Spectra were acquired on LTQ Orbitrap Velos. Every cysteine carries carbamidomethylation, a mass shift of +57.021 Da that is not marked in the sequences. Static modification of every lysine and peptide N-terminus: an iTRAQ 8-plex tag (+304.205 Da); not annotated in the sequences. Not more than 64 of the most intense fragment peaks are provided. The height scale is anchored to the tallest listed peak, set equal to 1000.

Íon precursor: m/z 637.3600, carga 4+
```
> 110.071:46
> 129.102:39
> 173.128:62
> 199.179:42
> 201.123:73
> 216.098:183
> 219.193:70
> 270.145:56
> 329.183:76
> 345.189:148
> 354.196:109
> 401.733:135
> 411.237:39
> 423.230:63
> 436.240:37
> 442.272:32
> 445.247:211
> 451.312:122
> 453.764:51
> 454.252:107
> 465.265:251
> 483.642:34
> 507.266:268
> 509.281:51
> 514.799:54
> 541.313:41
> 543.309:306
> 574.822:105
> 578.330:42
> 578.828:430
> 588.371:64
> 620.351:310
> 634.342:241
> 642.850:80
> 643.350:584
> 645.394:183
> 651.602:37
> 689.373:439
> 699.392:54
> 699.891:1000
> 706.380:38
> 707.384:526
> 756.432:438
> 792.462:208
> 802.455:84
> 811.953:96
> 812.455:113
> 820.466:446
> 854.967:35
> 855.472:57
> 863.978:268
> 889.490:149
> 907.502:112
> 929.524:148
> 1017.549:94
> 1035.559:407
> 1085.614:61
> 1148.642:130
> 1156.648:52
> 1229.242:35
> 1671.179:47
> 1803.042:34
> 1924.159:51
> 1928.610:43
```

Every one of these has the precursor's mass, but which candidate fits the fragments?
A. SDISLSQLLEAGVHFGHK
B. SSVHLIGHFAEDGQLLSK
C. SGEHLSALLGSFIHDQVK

A. The counts of b and y ions that match are 22 for A, 4 for B and 3 for C.

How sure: near certain, 99%
Fragment ions:
ion	m/z
immonium H	110.07
IS-CO internal	173.13
IS internal	201.12
SQ internal	216.10
LSQ internal	329.18
y1	451.31
y5++	465.27
b2	507.27
y6++	514.80
y7++	543.31
y8++	578.83
y2	588.37
b3	620.35
y9-H2O++	634.34
y9++	643.35
y3	645.39
b4-H2O	689.37
y10++	699.89
b4	707.38
y11++	756.43
y4	792.46
b5-H2O	802.46
y12-NH3++	811.95
y12-NH3++ isotope	812.46
b5	820.47
y13-H2O++	854.97
y13-NH3++	855.47
y13++	863.98
b6-H2O	889.49
b6	907.50
y5	929.52
b7-H2O	1017.55
b7	1035.56
y7	1085.61
b8	1148.64
y8	1156.65